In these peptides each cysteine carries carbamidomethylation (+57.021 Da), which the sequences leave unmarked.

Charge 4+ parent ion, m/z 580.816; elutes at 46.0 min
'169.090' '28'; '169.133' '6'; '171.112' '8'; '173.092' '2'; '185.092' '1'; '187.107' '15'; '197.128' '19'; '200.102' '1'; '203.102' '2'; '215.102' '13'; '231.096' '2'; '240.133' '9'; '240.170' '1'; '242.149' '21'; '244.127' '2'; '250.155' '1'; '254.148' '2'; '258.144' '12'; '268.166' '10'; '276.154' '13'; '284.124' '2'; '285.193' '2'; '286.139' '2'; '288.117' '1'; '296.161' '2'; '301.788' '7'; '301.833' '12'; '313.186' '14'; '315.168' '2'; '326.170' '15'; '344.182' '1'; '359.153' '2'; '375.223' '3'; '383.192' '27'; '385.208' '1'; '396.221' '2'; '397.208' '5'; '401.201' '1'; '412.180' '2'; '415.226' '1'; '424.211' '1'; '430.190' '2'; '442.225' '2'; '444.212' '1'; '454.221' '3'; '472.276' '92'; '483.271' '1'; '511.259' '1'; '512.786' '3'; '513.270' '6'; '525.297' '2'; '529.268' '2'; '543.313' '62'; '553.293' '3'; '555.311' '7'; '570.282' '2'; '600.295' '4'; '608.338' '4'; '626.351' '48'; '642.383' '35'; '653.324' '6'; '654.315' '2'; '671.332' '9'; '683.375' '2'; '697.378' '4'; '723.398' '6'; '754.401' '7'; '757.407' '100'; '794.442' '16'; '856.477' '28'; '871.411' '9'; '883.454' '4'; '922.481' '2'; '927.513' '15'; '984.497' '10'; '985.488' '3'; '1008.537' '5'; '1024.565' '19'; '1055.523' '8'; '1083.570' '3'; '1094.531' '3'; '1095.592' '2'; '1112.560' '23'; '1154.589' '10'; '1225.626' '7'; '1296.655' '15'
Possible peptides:
1. AAVATEGAPSKEIAPAVDVAPVEK 99%
Chemical formula: C102H170N26O35 | Calculated mass: 2319.2322 Da | Share of listed intensity explained: 77% | Bonds covered: 15 of 23 | Protein's organism: Sordaria macrospora | Order not shown by the fragments: A1-V3, T5-G7, P9-E12, E23-K24
Assigned peaks: internal PV-CO 169.13, internal AV 171.11, internal AT 173.09, internal PS 185.09, internal VD-CO 187.11, internal PV 197.13, internal TE-CO 203.10, internal VD 215.10, internal TE 231.10, internal APA 240.13, b3 242.15, y2-H2O 258.14, internal PAV 268.17, y2 276.15, a4 285.19, internal AVD 286.14, internal TEG 288.12, b4 313.19, internal PVE 326.17, internal ATEG 359.15, y3 375.22, internal PAVD 383.19, internal AVDV 385.21, b5-H2O 396.22, internal APVE 397.21, internal VATE 401.20, internal PSKE 442.23, y4 472.28, y10++ 512.79, y5-H2O 525.30, y5 543.31, internal PAVDVA 553.29, internal PSKEI 555.31, b7 600.30, internal PSKEIA 626.35, y6 642.38, b8-H2O 653.32, b8 671.33, y7 757.41, y8 856.48, y9 927.51, y10 1024.57, y11 1095.59, b12 1112.56, b13 1225.63

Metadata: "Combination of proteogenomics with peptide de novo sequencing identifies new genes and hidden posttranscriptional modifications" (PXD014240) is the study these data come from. The sample under study is from Sordaria macrospora. The protease used was trypsin.